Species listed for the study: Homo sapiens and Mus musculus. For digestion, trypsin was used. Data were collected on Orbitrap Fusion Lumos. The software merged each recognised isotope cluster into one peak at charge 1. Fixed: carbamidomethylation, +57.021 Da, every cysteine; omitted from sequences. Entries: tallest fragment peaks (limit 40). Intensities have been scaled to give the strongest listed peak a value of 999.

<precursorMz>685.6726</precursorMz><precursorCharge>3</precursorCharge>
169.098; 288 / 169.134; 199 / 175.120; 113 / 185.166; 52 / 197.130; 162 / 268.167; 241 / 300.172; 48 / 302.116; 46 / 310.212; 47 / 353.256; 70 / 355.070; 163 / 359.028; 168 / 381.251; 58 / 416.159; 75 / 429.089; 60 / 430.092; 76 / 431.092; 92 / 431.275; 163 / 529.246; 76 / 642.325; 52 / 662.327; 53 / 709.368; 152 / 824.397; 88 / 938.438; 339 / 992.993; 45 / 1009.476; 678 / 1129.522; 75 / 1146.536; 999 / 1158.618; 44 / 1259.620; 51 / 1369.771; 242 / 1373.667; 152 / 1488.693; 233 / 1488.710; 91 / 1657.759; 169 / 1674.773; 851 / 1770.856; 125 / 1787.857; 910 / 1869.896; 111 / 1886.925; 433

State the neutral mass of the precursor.
M = (m/z − 1.00728) × 3 = 2053.996 Da.

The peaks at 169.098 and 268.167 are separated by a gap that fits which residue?
The gap amounts to 99.069; the matching residue is valine (V) at residue mass 99.068.

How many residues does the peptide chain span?
The peptide has 17 residues.

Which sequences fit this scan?
APVIWDNIHANDYDQKR
Certainty: 99%
Other contenders: none

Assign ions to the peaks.
169.10 b2 | 169.13 internal PV-CO | 175.12 y1 | 197.13 internal PV | 268.17 b3 | 300.17 internal IW | 302.12 internal WD | 310.21 internal PVI | 353.26 a4 | 381.25 b4 | 416.16 internal WDN | 431.28 y3 | 529.25 internal IWDN | 709.37 y5 | 824.40 y6 | 938.44 y7 | 1009.48 y8 | 1146.54 y9 | 1259.62 y10 | 1373.67 y11 | 1488.69 y12 | 1657.76 y13-NH3 | 1674.77 y13 | 1787.86 y14 | 1869.90 y15-NH3 | 1886.93 y15

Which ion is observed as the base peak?
Ion: y9. m/z: 1146.536. Corresponds to the last 9 residues (HANDYDQKR), charge 1+.